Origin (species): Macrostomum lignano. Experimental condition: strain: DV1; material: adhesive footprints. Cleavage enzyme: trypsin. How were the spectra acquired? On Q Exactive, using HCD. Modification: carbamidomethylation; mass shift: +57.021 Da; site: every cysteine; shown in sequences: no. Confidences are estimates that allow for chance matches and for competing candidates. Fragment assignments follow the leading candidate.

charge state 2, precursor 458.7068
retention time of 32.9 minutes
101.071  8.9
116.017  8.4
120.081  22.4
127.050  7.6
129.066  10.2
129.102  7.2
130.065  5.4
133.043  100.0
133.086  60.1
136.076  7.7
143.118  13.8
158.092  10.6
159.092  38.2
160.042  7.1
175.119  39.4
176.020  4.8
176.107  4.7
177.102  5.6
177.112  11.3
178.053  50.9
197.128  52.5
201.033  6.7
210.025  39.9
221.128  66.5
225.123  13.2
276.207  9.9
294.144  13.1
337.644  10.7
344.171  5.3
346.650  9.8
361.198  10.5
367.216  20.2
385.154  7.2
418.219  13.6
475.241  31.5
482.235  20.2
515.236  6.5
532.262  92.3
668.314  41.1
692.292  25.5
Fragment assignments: 175.119 -> y1+ +R; 361.198 -> y2+ +W; 418.219 -> y3+ +G; 475.241 -> y4+ +G; 532.262 -> y5+ +G; 692.292 -> y6+ +C; 346.650 -> y6++; 225.123 -> b2+ +[Gln->pyro-Glu]-QI; 385.154 -> b3+ +C; 158.092 -> y1-NH3+; 344.171 -> y2-NH3+; 515.236 -> y5-NH3+; 197.128 -> a2+; 101.071 -> Imm-Q; 133.043 -> Imm-C(cam); 159.092 -> Imm-W
Candidate: [Gln->pyro-Glu]-QICGGGWR (prob. 0.99)
Mods: cyclisation to pyroglutamate on the N-terminus
Calculated mass: 915.4021 Da
Mass error: -3.4 ppm
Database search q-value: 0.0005
Measured neutral mass: 915.399 Da
Order not fixed by the main ion series: Q1-I2